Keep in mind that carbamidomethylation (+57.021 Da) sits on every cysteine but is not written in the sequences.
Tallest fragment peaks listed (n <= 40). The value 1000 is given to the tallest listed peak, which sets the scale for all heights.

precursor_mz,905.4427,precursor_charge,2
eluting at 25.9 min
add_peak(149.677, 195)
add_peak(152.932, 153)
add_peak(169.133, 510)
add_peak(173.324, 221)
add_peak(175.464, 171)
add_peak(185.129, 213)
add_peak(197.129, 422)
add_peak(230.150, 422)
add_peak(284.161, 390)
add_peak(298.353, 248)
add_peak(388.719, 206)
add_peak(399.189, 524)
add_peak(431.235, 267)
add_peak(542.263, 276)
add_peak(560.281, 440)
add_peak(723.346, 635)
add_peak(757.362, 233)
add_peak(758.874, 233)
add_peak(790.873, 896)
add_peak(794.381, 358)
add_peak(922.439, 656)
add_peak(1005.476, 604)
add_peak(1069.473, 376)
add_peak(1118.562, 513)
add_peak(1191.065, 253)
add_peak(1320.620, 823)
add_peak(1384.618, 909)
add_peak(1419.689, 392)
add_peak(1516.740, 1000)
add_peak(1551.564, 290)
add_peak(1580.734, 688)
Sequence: TKPVSDLM(ox)QAYEAGQR, 99%
Modified residues: oxidation on M8
Molecular formula: C76H124N22O27S
Precursor error: -1.0 ppm
Intensity explained: 84%
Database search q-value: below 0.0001
From protein: Pyridoxal phosphate homeostasis protein (Fjoh_3449, A5FEA8)
Location: 26-41
Measured neutral mass: 1808.871 Da
Residues whose order the peaks leave open: T1-K2, P3-V4, S5-L7, A13-R16
Assignments:
add_peak(149.677, 195) none
add_peak(152.932, 153) none
add_peak(169.133, 510) internal PV-CO
add_peak(173.324, 221) none
add_peak(175.464, 171) none
add_peak(185.129, 213) none
add_peak(197.129, 422) internal PV
add_peak(230.150, 422) b2
add_peak(284.161, 390) internal PVS
add_peak(298.353, 248) none
add_peak(388.719, 206) none
add_peak(399.189, 524) internal PVSD
add_peak(431.235, 267) y4
add_peak(542.263, 276) y5-H2O
add_peak(560.281, 440) y5
add_peak(723.346, 635) y6
add_peak(757.362, 233) none
add_peak(758.874, 233) y14-CH4SO(2+)
add_peak(790.873, 896) y14(2+)
add_peak(794.381, 358) y7
add_peak(922.439, 656) y8
add_peak(1005.476, 604) y9-CH4SO
add_peak(1069.473, 376) y9
add_peak(1118.562, 513) y10-CH4SO
add_peak(1191.065, 253) none
add_peak(1320.620, 823) y12-CH4SO
add_peak(1384.618, 909) y12
add_peak(1419.689, 392) y13-CH4SO
add_peak(1516.740, 1000) y14-CH4SO
add_peak(1551.564, 290) none
add_peak(1580.734, 688) y14

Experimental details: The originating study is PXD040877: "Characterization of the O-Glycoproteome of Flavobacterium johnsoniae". The sample analysed here came from Flavobacterium johnsoniae UW101. Digestion of the proteins employed trypsin. The data come from Orbitrap Fusion Lumos.